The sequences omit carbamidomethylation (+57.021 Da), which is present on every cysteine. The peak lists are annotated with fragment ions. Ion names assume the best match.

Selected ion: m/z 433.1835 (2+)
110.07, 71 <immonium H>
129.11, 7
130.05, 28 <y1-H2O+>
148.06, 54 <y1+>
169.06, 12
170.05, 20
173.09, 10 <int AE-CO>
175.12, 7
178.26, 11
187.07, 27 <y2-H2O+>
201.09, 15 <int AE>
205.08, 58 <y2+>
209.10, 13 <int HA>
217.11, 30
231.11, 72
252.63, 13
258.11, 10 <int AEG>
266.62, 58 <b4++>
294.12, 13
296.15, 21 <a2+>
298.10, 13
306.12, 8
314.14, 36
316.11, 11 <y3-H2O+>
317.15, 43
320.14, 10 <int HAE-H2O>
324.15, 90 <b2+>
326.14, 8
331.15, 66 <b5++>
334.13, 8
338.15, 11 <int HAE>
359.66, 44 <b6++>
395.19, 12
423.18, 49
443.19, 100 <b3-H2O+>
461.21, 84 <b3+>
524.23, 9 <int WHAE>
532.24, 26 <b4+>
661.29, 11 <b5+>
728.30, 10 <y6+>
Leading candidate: HWHAEGE (prob. 0.99)
PTMs: none
Calculated monoisotopic mass: 864.3515 Da
Error: +1.1 ppm
Share of listed intensity explained: 70%
Source protein: Hypothetical conserved protein (RHE_CH03140, Q2K5I0)
Protein positions: 114-120
Stretches of unproven order: none

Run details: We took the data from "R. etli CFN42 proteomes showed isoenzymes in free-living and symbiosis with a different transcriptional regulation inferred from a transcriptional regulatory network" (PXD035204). Sample species: Rhizobium etli CFN 42. Recorded for this sample: strain: CFN42; material: free-living cells; setting: free-living culture; time: 6 h growth; medium: minimal medium with ammonium chloride and succinate. Digest: trypsin. Precursors were fragmented using HCD; instrument: LTQ.